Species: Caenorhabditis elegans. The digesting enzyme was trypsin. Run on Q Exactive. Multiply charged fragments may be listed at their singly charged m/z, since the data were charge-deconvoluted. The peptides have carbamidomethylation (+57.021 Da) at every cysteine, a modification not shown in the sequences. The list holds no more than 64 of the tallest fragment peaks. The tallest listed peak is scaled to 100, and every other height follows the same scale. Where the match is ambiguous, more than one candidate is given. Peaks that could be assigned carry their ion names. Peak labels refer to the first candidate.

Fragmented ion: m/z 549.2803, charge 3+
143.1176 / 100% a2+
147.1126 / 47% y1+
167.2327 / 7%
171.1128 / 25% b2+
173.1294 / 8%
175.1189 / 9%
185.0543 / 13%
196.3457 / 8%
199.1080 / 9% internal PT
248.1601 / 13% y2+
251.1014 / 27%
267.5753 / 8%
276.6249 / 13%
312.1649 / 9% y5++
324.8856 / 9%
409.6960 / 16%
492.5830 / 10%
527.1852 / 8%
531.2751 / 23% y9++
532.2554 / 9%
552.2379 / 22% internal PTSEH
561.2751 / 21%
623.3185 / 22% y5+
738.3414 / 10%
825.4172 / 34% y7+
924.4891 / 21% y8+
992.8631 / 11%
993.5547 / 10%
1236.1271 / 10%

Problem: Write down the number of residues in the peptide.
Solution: Residues: 15.

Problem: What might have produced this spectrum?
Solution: AVPTSEHVTTPFMTK [99%]